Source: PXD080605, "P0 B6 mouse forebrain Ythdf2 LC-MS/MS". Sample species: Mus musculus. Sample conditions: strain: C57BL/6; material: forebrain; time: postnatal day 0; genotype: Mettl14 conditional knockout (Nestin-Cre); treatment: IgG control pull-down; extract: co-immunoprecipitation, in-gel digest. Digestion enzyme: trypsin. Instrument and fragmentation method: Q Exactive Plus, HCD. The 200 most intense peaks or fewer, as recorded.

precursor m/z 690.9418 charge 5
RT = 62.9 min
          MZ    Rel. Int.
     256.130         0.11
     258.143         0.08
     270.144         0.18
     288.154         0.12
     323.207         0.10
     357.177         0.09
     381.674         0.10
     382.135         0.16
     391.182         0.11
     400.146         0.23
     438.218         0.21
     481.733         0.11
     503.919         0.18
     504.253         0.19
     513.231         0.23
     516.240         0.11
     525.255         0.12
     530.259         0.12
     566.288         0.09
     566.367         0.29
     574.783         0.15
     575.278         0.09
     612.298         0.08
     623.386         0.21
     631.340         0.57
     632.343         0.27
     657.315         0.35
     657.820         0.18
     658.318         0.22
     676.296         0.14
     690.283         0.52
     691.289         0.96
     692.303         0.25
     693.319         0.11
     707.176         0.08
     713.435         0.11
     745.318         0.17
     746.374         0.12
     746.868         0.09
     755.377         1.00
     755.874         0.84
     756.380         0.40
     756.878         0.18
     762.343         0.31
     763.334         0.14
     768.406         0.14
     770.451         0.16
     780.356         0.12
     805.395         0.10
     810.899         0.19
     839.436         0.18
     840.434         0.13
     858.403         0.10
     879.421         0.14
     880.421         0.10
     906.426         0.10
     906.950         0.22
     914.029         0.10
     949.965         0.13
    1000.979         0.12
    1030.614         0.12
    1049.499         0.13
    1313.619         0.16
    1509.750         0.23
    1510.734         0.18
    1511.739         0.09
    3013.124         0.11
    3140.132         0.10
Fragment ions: 631.340 -> y6, 768.406 -> y7 +H, 839.436 -> y8 +A, 1313.619 -> y12, 657.315 -> y12++, 1509.750 -> y14 +PV, 755.377 -> y14++, 503.919 -> y14+++, 906.426 -> y17++ +SSQ, 949.965 -> y18++ +S, 530.259 -> b5, 693.319 -> b6 +Y, 780.356 -> b7 +S, 746.374 -> y14-H2O++, 810.899 -> y15-NH3++, 400.146 -> b4-NH3, 513.231 -> b5-NH3, 676.296 -> b6-NH3, 762.343 -> b7-H2O, 763.334 -> b7-NH3, 1049.499 -> b10-H2O, 258.143 -> int(SGL), 270.144 -> int(PAT), 288.154 -> int(SLS), 504.253 -> y14+++ M+1, 632.343 -> y6 M+1, 657.820 -> y12++ M+1, 658.318 -> y12++ M+2, 755.874 -> y14++ M+1, 756.380 -> y14++ M+2, 756.878 -> y14++ M+3, 840.434 -> y8 M+1
Peptide candidates: {"[Carbamidomethyl]-QSSGLYSLSSVVSVTSSSQPVTC[Carbamidomethyl]NVAHPATNTK": 0.35}